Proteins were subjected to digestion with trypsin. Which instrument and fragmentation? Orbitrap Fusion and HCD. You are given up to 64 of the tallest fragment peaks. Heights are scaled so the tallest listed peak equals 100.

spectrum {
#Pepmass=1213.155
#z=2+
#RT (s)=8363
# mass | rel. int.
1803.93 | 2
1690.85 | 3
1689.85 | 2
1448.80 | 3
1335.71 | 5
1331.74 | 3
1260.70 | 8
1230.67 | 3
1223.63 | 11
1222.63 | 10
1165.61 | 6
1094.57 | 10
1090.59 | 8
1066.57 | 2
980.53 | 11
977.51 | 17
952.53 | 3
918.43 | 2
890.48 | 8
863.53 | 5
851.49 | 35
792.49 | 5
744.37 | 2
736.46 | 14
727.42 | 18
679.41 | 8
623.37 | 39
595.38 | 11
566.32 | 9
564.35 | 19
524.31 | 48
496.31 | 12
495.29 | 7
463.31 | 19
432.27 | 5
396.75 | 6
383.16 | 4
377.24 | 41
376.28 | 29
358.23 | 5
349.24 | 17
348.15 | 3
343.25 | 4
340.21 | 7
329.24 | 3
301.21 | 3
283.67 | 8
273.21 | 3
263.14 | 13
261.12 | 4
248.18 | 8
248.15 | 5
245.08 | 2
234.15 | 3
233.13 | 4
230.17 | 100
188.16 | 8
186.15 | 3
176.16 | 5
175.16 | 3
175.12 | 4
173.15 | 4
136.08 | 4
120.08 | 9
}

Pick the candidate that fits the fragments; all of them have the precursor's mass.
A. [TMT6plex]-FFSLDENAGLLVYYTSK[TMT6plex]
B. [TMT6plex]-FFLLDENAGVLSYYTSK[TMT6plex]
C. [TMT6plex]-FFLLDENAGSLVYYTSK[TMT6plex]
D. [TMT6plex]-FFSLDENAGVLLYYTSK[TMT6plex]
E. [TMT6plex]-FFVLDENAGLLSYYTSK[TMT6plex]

It's E: [TMT6plex]-FFVLDENAGLLSYYTSK[TMT6plex].

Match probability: 0.99
Annotation: 376.28 y1, 463.31 y2, 564.35 y3, 727.42 y4, 890.48 y5, 977.51 y6, 1090.59 y7, 1260.70 y9, 1331.74 y10, 1689.85 y13, 377.24 b1, 524.31 b2, 623.37 b3, 736.46 b4, 851.49 b5, 980.53 b6, 1094.57 b7, 1165.61 b8, 1222.63 b9, 1335.71 b10, 1448.80 b11, 349.24 a1, 496.31 a2, 595.38 a3, 952.53 a6, 1066.57 a7, 245.08 int. DE, 120.08 imm F, 136.08 imm Y, 230.17 cleaved tag, 1223.63 b9 13C, 1690.85 y13 13C